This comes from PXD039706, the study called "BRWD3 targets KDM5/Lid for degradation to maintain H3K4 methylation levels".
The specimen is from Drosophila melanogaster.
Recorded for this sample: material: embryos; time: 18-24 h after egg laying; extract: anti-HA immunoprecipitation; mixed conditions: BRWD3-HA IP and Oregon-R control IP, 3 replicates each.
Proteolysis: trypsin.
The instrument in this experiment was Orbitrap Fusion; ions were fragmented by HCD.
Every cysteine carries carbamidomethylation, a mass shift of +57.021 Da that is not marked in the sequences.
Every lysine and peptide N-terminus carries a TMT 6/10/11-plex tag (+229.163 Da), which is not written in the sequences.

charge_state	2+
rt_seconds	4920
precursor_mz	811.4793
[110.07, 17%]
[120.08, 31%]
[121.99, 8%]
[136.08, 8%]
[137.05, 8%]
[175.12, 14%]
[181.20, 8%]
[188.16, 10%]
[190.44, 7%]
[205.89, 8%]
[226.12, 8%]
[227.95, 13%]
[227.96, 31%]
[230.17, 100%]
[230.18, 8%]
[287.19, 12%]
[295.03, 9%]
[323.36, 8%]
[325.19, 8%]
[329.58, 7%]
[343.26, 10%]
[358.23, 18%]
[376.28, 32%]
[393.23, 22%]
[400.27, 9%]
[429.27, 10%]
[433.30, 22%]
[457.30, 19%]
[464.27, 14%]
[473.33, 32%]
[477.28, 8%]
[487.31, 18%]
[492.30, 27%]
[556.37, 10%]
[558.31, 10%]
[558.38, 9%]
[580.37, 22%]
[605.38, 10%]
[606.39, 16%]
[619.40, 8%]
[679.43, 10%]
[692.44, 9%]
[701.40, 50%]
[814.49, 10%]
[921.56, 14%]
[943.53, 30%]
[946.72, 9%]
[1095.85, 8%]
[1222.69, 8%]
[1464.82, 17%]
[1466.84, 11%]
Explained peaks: 230.17 -> intact tag, 701.40 -> b5+, 376.28 -> y1+, 120.08 -> imm(F), 943.53 -> b7+, 580.37 -> y3+, 433.30 -> y2+, 487.31 -> b3+, 921.56 -> y6+, 287.19 -> b1+, 679.43 -> y4+, 814.49 -> b6+, 400.27 -> b2+, 1222.69 -> y9+
Best candidate: GLSVDIEVFGK 99%
PTMs: only the fixed ones
Theoretical neutral mass: 1620.9493 Da
Precursor mass error: -3.2 ppm
Bond coverage: 9 of 10
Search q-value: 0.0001
From protein: type I protein arginine methyltransferase (Art3, Q9VFB3)
Protein positions: 499-509
Observed mass: 1620.944 Da
Order not fixed by the main ion series: V4-D5